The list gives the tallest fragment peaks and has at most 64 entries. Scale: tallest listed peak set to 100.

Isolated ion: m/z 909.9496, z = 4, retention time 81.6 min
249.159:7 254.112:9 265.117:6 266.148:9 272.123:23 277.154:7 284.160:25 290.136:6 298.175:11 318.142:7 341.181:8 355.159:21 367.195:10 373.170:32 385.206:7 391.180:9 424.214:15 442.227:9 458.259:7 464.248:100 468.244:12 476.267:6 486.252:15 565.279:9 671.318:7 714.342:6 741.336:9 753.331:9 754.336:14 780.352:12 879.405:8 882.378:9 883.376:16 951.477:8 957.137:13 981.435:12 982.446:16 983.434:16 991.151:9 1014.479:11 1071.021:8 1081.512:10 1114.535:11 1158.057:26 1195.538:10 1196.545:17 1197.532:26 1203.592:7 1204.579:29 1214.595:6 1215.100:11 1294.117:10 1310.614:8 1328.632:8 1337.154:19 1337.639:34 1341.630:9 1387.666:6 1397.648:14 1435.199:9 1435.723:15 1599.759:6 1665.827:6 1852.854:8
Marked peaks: y3 +YGK = 367.195; y4 +P = 464.248; y7 +NSD = 780.352; y8 +V = 879.405; y11 +PEV = 1204.579; y12 +H = 1341.630; y12(2+) = 671.318; y18(2+) = 1014.479; y19(2+) +I = 1071.021; y19(3+) = 714.342; y20(2+) +S = 1114.535; y21(2+) +S = 1158.057; y22(2+) +I = 1214.595; y25(2+) +SGT = 1337.154; y27(2+) +PV = 1435.199; y27(3+) = 957.137; b3 +TTS = 290.136; b4 +T = 391.180; b28(3+) = 991.151; y25-NH3(2+) = 1328.632; y31-NH3(2+) = 1665.827; b3-H2O = 272.123; b4-H2O = 373.170; b5-H2O = 486.252; int(IY-CO) = 249.159; int(YT) = 265.117; int(PVS-H2O) = 266.148; int(IY) = 277.154; int(PVS) = 284.160; int(TPV) = 298.175; int(PYG) = 318.142; int(PVSG) = 341.181; int(TPVS) = 385.206; int(EVVN) = 442.227; int(TDLK) = 458.259; y22(2+) M+1 = 1215.100
Likeliest peptide: TTSTIYTPVSGTISSINTDLKDHPEVVNSDPYGK (confidence 90%)
PTMs: none
Backbone bonds with an ion: 16 of 33
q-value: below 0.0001
Source protein: Glycine cleavage system H protein (gcvH, A0A0K2GBJ0)
Protein positions: 63-96
Species: Nitrospira moscoviensis
Measured neutral mass: 3635.769 Da
Order not shown by the fragments: T1-S3, I5-T7, P8-V9, S10-T12, N17-D22, P24-V26, S29-D30, Y32-K34

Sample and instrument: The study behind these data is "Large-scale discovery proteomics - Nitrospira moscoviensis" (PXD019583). Organism of origin: Nitrospira moscoviensis. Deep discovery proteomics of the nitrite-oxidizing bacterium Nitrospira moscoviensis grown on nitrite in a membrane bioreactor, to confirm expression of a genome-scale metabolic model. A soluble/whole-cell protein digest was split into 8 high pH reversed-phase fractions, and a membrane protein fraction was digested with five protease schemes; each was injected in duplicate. Sample conditions: run type: fraction series; strain: M-1; genome: NZ_CP011801.1; material: cells; medium: NOB mineral salts medium with nitrite; setting: membrane bioreactor, steady state; extract: soluble protein fraction, high pH reversed-phase fractionated; fraction: high pH fraction 8. Digested with trypsin. Recorded on Q Exactive.